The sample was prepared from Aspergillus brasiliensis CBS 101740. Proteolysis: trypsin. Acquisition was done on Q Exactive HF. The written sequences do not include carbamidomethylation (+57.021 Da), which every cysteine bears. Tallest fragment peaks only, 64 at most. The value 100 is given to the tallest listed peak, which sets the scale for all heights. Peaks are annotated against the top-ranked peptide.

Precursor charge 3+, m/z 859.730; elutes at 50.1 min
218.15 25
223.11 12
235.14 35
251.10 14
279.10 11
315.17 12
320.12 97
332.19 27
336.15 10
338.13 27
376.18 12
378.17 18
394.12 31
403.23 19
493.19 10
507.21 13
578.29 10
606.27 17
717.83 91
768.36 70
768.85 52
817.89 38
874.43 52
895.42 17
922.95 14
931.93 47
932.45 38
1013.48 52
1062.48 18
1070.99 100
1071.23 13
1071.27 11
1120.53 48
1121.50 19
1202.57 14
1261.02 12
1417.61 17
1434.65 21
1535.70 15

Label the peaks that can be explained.
218.15,y2 +AK
332.19,y3 +N
403.23,y4 +A
895.42,y8
1434.65,y13
717.83,y13++
1535.70,y14 +T
768.36,y14++
817.89,y15++ +V
874.43,y16++ +L
1013.48,y18++ +YD
1070.99,y19++ +D
1120.53,y20++ +V
338.13,b3 +SSY
315.17,y3-NH3
922.95,y17-H2O++
1062.48,y19-NH3++
320.12,b3-H2O
223.11,int(SY-CO)
251.10,int(SY)
279.10,int(DY)
378.17,int(YVD)
394.12,int(DYD)
507.21,int(DYDL)

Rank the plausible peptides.
SSYVDYDLVTPGRNDEEAYANAK
Probability: 99%